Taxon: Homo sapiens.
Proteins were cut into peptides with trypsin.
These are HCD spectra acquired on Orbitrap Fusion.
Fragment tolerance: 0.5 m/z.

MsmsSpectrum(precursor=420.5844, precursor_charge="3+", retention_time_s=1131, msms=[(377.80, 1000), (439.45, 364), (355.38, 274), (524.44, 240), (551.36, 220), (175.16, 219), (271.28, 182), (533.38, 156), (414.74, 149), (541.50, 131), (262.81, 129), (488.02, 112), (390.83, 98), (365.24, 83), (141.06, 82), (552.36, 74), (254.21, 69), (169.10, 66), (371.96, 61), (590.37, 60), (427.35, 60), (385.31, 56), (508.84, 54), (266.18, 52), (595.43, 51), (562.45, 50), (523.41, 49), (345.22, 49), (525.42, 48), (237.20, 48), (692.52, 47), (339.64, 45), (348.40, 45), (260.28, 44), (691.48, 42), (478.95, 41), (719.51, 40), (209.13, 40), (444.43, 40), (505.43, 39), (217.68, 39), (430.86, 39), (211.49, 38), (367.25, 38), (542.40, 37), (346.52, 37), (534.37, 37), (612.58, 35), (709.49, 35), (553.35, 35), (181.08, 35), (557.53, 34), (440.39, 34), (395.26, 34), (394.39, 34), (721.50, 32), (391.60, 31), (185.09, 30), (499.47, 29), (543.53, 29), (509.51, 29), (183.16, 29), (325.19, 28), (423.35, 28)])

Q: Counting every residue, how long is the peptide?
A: 11 residues.

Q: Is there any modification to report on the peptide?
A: None to report.

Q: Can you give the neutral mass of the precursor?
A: M = (m/z − 1.00728) × 3 = 1258.731 Da.

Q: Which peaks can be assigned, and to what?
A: y1 +R (175.16), y3 +IR (444.43), y4 +P (541.50), y4^2+ (271.28), y5 +A (612.58), y6 +P (709.49), y7^2+ +A (390.83), y8^2+ +P (439.45), y10^3+ +PR (377.80), b5 (551.36), b7 +PA (719.51), y4-NH3 (524.44), b3-H2O (365.24), b5-H2O (533.38), y6^2+ or a3 (355.38), precursor-H2O^3+ (414.74), y4-NH3 isotope (525.42), b5-H2O isotope (534.37), y4 isotope (542.40), b5 isotope (552.36)

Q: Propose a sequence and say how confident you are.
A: EPRPAPAPIRR (confidence 0.99)